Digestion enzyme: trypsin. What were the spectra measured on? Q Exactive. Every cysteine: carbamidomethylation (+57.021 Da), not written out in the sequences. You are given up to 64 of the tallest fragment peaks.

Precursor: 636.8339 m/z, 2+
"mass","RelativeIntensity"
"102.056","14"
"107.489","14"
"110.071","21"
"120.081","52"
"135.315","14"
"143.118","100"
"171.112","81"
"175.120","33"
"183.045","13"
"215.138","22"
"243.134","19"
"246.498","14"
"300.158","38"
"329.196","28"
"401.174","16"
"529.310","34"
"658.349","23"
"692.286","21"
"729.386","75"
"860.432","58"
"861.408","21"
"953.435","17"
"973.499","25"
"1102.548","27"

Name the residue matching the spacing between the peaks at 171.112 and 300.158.
A difference of 129.046 is observed; it matches glutamate (E), residue mass 129.043.

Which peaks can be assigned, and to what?
102.056 = E immonium; 143.118 = a2; 171.112 = b2; 175.120 = y1; 215.138 = int(EL-CO); 243.134 = int(EL); 300.158 = b3; 329.196 = y3; 529.310 = y5; 658.349 = y6; 729.386 = y7; 860.432 = y8; 973.499 = y9; 1102.548 = y10

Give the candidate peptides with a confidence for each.
AVELMAETVGPR
Conf.: almost certain

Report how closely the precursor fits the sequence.
Since the calculated m/z is 636.8345, the error works out to -0.9 ppm.